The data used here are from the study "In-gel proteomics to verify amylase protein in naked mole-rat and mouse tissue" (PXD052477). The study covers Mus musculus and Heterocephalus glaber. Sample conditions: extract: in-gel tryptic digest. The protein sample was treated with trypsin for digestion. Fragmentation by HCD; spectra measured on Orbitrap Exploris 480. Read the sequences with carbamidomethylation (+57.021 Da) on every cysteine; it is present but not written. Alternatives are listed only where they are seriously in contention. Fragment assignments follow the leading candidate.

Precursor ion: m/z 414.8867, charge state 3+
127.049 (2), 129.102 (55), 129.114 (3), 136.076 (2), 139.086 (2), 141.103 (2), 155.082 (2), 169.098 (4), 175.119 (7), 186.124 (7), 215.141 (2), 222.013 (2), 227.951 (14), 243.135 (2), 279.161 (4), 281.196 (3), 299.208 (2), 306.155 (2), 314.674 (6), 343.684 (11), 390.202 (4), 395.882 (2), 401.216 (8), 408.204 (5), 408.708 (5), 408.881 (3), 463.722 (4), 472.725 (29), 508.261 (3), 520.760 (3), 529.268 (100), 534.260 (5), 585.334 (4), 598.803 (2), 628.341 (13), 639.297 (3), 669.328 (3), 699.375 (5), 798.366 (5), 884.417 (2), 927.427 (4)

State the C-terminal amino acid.
Arginine, i.e. R.

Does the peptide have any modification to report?
Yes, the peptide carries deamidation on Q6.

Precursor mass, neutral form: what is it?
1241.638 Da, calculated as (m/z − 1.00728) × 3.

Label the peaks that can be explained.
- imm(R), 129.114
- b3-H2O^2, 141.103
- b2-NH3, 169.098
- y1, 175.119
- b2, 186.124
- LE-CO internal, 215.141
- LE internal, 243.135
- y4^2, 279.161
- b3-H2O, 281.196
- b3, 299.208
- y5^2, 343.684
- y9^3, 395.882
- y3, 401.216
- y6^2, 408.204
- y6^2 13C, 408.708
- precursor-H2O^3, 408.881
- y7-H2O^2, 463.722
- y7^2, 472.725
- y8^2, 529.268
- y5-NH3, 669.328

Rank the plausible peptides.
GKLEEQ[Deamidated]RPER
Reliability: confident